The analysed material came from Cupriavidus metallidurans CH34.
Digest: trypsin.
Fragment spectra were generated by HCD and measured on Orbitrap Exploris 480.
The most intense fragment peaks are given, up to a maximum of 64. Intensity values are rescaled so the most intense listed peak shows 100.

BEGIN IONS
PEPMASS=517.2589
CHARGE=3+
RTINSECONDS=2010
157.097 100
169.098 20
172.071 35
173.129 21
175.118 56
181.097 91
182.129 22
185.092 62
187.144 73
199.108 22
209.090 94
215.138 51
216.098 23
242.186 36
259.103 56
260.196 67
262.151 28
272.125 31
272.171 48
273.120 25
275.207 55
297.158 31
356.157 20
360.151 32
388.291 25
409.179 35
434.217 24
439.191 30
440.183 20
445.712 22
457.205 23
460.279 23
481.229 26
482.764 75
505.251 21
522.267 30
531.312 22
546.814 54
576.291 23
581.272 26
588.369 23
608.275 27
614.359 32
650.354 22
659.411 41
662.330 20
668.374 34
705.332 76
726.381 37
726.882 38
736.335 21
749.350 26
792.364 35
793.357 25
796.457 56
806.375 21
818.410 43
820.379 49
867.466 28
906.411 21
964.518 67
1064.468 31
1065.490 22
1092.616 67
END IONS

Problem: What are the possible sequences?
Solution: EPSGNTPAQHAAEIK [very high]

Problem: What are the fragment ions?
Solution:
260.20,y2
460.28,y4
531.31,y5
668.37,y6
867.47,y8
964.52,y9
482.76,y9^2+
662.33,y13^2+
581.27,b12^2+
242.19,y2-18
209.09,b2-18
199.11,a2
259.10,int(SGN)
272.13,int(AAE)
273.12,int(GNT)
297.16,int(PAQ)
356.16,int(PSGN)
360.15,int(SGNT)
409.18,int(HAAE)
434.22,int(PAQH)
457.21,int(PSGNT)
505.25,int(PAQHA)
576.29,int(PAQHAA)

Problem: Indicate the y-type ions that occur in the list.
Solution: y2, y4, y5, y6, y8, y9 and y13.

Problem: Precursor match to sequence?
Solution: Expected m/z 517.2584; deviation +1.1 ppm.

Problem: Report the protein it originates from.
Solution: Extra-cytoplasmic Solute Receptor protein (bug, Q1LR19), residues 293 to 307.

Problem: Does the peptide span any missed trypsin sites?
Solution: None.